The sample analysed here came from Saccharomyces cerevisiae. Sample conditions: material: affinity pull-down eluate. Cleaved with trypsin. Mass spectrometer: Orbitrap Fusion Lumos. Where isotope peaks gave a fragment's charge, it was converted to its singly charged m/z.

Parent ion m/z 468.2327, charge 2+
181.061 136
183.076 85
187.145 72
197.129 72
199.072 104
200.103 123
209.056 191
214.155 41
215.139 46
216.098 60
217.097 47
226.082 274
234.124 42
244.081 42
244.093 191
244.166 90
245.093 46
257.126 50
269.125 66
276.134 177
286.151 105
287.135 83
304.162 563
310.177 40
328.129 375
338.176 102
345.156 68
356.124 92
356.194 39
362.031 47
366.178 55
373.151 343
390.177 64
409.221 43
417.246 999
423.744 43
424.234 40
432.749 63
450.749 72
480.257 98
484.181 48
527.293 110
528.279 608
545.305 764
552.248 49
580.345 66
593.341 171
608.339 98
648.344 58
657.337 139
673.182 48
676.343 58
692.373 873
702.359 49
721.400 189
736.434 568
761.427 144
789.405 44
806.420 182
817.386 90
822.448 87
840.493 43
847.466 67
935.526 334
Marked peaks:
- 216.098: a2
- 226.082: b2-H2O
- 244.093: b2
- 245.093: b2+i
- 276.134: int. FQ
- 286.151: y2-H2O
- 287.135: y2-NH3
- 304.162: y2
- 338.176: y5-NH3(2+)
- 373.151: b3-H2O
- 390.177: int. NFQ
- 417.246: y3
- 527.293: y4-H2O
- 528.279: y4-NH3
- 545.305: y4
- 692.373: y5
- 806.420: y6
Proposed peptide: ENFQIER
ID confidence: 99%
Molecular formula: C40H62N12O14; Monoisotopic mass: 934.4508 Da; Precursor error: +0.0 ppm; Intensity explained: 54%; Backbone bonds with an ion: 5 of 6; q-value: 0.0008; From protein: Intracellular protein transport protein USO1 (USO1, P25386); Protein's organism: Saccharomyces cerevisiae; Measured neutral mass: 934.451 Da; Residues the ladder does not order: E6-R7